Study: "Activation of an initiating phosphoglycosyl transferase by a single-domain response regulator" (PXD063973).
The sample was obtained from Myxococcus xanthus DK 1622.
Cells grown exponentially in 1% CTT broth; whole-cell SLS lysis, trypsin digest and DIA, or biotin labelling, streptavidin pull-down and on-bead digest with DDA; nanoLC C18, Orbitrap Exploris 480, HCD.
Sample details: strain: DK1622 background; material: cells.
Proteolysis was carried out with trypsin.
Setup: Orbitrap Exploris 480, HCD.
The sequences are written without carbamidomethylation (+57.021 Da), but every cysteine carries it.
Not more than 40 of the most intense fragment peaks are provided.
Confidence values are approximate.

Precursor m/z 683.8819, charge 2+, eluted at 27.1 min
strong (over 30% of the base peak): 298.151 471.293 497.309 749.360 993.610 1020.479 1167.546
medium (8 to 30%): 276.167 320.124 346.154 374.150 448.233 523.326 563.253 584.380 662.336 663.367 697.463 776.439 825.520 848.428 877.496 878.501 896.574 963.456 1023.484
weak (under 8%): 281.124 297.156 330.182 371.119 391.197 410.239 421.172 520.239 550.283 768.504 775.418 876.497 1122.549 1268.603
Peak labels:
ion	m/z
y4	471.293
y5 +L	584.380
y6 +L	697.463
y7 +A	768.504
y8 +G	825.520
y10 +PA	993.610
y10(2+)	497.309
b5	374.150
a5	346.154
int PAGA	297.156
int PAGAL	410.239
int PAGALL	523.326
Rank 1: AGGGMPAGALLPQVK - almost certain
Modifications: none
Explained intensity: 37%
Cleavages seen: 6 of 14
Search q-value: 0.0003
From protein: Iron-sulfur cluster carrier protein (MXAN_3803, Q1D5T8)
Position in protein: 85-99
Measured neutral mass: 1365.749 Da
Residues whose order the peaks leave open: A1-M5, P6-A7, P12-K15